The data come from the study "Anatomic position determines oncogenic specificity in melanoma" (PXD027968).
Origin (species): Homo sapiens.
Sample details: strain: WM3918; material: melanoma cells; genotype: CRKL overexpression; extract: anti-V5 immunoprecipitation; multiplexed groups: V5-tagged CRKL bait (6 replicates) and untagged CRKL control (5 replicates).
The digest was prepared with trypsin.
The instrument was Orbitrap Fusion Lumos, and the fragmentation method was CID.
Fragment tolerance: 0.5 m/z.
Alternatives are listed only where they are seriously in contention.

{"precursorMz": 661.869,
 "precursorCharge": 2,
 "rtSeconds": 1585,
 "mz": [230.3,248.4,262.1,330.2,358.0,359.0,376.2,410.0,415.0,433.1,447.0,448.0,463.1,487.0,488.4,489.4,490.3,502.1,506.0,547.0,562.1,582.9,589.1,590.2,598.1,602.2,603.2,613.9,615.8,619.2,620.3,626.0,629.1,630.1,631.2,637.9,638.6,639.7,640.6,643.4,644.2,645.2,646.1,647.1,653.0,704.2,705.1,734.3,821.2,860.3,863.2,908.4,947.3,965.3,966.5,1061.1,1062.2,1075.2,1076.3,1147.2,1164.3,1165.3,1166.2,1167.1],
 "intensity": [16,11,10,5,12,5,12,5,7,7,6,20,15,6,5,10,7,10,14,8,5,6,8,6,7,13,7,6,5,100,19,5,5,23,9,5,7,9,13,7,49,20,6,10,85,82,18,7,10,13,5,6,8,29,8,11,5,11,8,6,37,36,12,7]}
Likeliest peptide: (+229.16)-QGSSDGVSK(+229.16)
How sure: 0.99
Explained intensity: 50%; Bond coverage: 8 of 8; From protein: Constitutive coactivator of PPAR-gamma-like protein 2 (FAM120C, Q9NX05); Organism: Homo sapiens; Residues the ladder does not order: none
Annotated peaks: a(1) 330.2 | b(1) 358.0 | y(1) 376.2 | b(2) 415.0 | y(2) 463.1 | b(3) 502.1 | y(3) 562.1 | b(4) 589.1 | y(4)-NH3 602.2 | y(4)-NH3 isotope 603.2 | y(4) 619.2 | y(4) isotope 620.3 | parent-H2O^2+ 653.0 | b(5) 704.2 | b(5) isotope 705.1 | y(5) 734.3 | y(6) 821.2 | b(7) 860.3 | y(7) 908.4 | b(8) 947.3 | y(8) 965.3